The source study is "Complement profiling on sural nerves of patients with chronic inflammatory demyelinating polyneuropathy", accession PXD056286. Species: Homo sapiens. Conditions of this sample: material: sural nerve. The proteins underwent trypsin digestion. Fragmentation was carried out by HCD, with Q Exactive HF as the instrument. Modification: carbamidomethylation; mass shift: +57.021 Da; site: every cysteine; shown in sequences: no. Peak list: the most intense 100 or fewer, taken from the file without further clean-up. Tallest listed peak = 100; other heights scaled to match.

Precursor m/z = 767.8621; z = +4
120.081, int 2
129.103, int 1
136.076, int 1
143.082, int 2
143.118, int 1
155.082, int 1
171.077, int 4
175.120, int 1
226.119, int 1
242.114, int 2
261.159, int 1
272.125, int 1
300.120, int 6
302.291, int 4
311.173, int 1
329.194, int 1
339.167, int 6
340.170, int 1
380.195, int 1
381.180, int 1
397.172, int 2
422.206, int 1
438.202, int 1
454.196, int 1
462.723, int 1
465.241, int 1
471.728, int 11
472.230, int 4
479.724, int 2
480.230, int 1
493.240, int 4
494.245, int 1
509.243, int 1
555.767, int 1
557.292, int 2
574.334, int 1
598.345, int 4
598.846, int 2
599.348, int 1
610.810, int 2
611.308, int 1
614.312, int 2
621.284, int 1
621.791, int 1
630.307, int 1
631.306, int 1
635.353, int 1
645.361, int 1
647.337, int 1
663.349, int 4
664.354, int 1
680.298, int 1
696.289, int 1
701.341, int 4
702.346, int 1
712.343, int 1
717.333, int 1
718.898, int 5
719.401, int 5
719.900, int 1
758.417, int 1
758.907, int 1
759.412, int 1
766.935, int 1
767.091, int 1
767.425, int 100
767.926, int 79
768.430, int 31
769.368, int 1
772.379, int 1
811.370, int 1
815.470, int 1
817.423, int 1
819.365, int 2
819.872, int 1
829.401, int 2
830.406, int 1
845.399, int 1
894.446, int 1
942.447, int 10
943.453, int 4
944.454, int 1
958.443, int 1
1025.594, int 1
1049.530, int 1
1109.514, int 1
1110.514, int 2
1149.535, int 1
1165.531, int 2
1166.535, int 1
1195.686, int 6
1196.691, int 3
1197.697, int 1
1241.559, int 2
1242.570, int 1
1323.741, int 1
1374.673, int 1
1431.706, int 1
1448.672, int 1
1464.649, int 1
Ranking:
  GLP[+15.9949]GPPGAPGPQGFQGPP[+15.9949]GEP[+15.9949]GEP[+15.9949]GASGPMGPR (prob. 0.35)
  GLPGPP[+15.9949]GAPGPQGFQGPP[+15.9949]GEP[+15.9949]GEP[+15.9949]GASGPMGPR (prob. 0.35)
  another sequence or form (prob. 0.30)
Positional isomers that this scan does not fully resolve.
Matched peaks for the leading candidate:
120.081	immonium F
143.118	a2
175.120	y1
226.119	internal PGA
242.114	internal P[+15.9949]GA
300.120	internal P[+15.9949]GE
329.194	y3
380.195	internal PGPQ
397.172	internal PP[+15.9949]GE
422.206	internal P[+15.9949]GPPG
462.723	y10-H2O^2+
471.728	y10^2+
472.230	y10^2+ isotope
493.240	internal P[+15.9949]GPPGA
494.245	internal P[+15.9949]GPPGA isotope
557.292	y5
614.312	y6
621.284	y13^2+
621.791	y13^2+ isotope
635.353	a8
663.349	b8
664.354	b8 isotope
701.341	y7
702.346	y7 isotope
772.379	y8
817.423	b10
819.365	y17^2+
819.872	y17^2+ isotope
829.401	y9
830.406	y9 isotope
942.447	y10
943.453	y10 isotope
944.454	y10 2nd isotope
1110.514	y12-H2O
1241.559	y13
1242.570	y13 isotope
1374.673	b15
1431.706	b16